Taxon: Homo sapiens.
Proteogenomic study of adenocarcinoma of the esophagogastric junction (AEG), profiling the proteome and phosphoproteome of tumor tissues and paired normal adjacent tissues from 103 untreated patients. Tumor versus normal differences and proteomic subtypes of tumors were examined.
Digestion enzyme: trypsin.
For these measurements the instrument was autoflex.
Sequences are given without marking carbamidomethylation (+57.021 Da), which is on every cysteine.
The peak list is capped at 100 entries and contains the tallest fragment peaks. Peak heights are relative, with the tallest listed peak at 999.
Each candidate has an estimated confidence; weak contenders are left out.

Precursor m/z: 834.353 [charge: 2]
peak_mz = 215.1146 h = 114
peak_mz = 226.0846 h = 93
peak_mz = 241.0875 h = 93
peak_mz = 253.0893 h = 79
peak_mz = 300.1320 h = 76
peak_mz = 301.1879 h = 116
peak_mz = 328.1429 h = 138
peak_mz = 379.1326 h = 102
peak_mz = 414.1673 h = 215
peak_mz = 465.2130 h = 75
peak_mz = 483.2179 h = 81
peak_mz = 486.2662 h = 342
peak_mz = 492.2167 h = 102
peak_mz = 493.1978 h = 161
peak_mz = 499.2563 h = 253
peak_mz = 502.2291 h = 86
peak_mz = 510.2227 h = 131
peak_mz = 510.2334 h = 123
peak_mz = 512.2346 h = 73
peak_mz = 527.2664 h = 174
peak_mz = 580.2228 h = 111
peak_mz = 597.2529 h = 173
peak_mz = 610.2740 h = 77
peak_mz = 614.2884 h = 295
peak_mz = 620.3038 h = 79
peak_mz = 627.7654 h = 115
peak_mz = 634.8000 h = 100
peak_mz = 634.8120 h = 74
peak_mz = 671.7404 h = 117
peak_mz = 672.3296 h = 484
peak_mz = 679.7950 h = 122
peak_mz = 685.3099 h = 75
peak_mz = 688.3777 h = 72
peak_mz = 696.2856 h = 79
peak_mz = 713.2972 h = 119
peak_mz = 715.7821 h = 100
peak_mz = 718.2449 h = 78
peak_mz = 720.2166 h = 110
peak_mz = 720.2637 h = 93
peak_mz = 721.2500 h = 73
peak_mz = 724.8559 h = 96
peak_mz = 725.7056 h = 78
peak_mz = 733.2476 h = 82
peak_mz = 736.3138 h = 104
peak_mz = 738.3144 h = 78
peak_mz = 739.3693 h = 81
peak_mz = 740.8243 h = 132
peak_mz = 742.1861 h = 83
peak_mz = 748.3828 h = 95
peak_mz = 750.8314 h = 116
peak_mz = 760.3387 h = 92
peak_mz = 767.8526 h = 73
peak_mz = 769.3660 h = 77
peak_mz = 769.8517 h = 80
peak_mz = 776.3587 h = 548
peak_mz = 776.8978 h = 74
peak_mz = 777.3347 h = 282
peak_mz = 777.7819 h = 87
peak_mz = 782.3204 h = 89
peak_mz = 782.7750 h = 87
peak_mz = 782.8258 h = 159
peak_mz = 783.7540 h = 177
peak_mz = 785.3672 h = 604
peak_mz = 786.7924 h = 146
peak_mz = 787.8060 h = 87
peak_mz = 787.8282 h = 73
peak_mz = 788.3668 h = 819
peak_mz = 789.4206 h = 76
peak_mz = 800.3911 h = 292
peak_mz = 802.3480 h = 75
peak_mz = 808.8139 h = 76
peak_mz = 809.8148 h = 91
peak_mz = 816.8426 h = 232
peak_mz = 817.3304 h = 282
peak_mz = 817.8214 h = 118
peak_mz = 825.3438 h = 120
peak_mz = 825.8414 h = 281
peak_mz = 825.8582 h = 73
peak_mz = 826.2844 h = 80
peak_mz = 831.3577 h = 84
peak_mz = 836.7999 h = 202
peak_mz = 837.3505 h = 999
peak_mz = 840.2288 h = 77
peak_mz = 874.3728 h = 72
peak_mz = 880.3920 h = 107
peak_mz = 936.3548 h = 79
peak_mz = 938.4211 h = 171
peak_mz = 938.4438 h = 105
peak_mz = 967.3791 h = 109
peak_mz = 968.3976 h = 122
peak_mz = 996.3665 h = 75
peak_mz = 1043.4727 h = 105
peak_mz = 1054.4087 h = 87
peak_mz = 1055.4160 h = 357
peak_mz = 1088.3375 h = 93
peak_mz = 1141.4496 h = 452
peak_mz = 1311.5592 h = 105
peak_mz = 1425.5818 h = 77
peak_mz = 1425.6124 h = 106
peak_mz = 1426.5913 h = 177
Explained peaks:
y3	301.19
y5	486.27
y7	672.33
y9	800.39
y10	967.38
y11	1054.41
y12	1141.45
y13^2	627.77
y14	1311.56
y16	1425.61
y16^2	713.30
y17^2	777.33
b3	300.13
b5	414.17
b6	527.27
b7	614.29
b11	996.37
y12-H3PO4	1043.47
b2-NH3	226.08
b6-NH3	510.23
b7-NH3	597.25
a2	215.11
prec-H3PO4^2	785.37
prec-H2O^2	825.34
prec-NH3^2	825.84
Peptide: NQGGGLSSS[+79.9663]GAGEGQGPK 80% or NQGGGLSS[+79.9663]SGAGEGQGPK 15%
Taxon: Homo sapiens
Neutral mass: 1666.691 Da